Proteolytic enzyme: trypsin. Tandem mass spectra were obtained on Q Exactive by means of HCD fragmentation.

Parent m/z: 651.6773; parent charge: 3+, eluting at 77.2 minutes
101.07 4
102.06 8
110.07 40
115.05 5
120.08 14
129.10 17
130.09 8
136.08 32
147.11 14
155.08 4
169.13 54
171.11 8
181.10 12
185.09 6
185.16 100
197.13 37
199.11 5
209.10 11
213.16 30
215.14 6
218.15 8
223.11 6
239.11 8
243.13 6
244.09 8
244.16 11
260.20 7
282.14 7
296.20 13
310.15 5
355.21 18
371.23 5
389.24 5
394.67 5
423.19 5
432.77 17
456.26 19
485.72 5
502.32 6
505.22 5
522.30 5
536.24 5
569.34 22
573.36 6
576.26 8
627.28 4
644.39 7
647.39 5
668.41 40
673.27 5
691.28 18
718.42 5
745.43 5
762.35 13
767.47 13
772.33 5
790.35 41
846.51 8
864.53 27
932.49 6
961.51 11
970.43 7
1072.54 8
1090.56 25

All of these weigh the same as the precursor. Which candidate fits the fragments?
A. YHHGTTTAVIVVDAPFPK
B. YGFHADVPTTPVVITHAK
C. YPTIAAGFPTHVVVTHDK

(B)
Ion types: b and y; matched: 2 for A, 13 for B and 1 for C.

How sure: 99%
Peak assignments:
110.07: H immonium
120.08: F immonium
129.10: y1-H2O
130.09: y1-NH3
136.08: Y immonium
147.11: y1
169.13: VP-CO internal
171.11: PT-CO internal
181.10: PT-H2O internal
185.16: VI-CO internal
197.13: VP internal
199.11: PT internal
209.10: HA internal
213.16: VI internal
215.14: IT internal
218.15: y2
239.11: TH internal
296.20: PVV internal
310.15: THA internal
355.21: y3
432.77: y8++
456.26: y4
485.72: b9-H2O++
505.22: b4
536.24: b10-H2O++
569.34: y5
576.26: b5
647.39: PVVITH internal
668.41: y6
673.27: b6-H2O
691.28: b6
762.35: a7
767.47: y7
772.33: b7-H2O
790.35: b7
864.53: y8
970.43: b9-H2O